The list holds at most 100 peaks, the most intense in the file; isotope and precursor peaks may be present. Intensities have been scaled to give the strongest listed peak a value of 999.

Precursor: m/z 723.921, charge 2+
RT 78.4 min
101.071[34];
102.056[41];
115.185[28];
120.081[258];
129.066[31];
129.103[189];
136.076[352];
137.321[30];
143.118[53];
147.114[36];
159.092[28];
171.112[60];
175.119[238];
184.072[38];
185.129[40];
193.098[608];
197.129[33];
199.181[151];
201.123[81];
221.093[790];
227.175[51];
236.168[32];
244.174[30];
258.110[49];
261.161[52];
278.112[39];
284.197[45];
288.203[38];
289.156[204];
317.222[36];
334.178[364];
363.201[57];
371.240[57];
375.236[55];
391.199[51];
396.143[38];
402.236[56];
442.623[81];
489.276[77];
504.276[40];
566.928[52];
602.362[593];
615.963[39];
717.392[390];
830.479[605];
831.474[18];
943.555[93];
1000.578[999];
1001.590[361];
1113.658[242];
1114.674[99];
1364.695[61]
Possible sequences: {"GYLLGILDLNSLR": "high"}
Calculated mass: 1445.8242 Da; Cleavages seen: 11 of 12
Peak annotations: 1000.58 y9, 221.09 b2, 193.10 a2, 830.48 y7, 602.36 y5, 717.39 y6, 334.18 b3, 1001.59 y9 13C, 136.08 imm. Y, 1113.66 y10, 175.12 y1, 199.18 LL-CO internal, 943.56 y8, 201.12 SL internal, 489.28 y4, 171.11 LG internal, 375.24 y3, 143.12 LG-CO internal, 227.18 LL internal, 284.20 LLG internal, 504.28 b5, 288.20 y2, 831.47 y7 13C

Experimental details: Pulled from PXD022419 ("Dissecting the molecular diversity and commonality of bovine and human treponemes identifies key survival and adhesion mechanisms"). Sample details: material: cell pellet. The peptides result from digestion with trypsin. Data acquired on Q Exactive.